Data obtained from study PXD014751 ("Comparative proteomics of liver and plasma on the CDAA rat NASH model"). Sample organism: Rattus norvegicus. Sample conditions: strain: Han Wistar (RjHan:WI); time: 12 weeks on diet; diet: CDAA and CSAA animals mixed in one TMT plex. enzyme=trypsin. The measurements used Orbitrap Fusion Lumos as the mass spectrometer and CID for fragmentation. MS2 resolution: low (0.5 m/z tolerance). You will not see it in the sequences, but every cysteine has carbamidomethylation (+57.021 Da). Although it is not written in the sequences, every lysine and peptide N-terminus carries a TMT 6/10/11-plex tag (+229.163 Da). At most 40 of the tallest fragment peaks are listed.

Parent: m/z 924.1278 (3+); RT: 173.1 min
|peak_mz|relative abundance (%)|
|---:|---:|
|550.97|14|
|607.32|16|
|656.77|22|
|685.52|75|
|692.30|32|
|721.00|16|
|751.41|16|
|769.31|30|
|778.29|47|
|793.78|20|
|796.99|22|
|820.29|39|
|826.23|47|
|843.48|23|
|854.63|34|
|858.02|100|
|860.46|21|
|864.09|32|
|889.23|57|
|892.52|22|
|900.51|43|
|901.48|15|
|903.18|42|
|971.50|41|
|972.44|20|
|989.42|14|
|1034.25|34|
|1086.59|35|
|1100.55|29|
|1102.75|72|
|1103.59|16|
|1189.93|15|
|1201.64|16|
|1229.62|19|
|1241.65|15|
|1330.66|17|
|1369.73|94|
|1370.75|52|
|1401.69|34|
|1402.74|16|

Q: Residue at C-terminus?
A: Tyrosine [Y].

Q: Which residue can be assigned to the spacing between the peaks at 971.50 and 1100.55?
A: A difference of 129.05 is observed; it matches glutamate (E), residue mass 129.04.

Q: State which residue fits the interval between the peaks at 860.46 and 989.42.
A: It works out to 128.96, which fits glutamate (E) (residue mass 129.04).

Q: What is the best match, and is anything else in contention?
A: YFAGTMAEETAPAVLERHQGSLY
ID confidence: 99%
Could also be: none in contention

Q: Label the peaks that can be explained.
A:
- 550.97: b8++
- 685.52: y12++
- 692.30: b11-H2O++
- 721.00: y13++ or y20+++
- 751.41: b5-H2O
- 769.31: b5
- 778.29: b19+++
- 793.78: y22+++
- 826.23: b21+++ or b14-H2O++
- 843.48: y7-NH3
- 860.46: y7
- 864.09: b22+++
- 900.51: b6 or y16++
- 971.50: b7
- 989.42: y8
- 1034.25: b17++
- 1100.55: b8
- 1102.75: b18++
- 1189.93: y22++
- 1201.64: y10
- 1229.62: b9
- 1330.66: b10
- 1369.73: y12
- 1370.75: y12 M+1
- 1401.69: b11
- 1402.74: b11 M+1

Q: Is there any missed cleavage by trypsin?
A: Yes: after R17 (1 in all).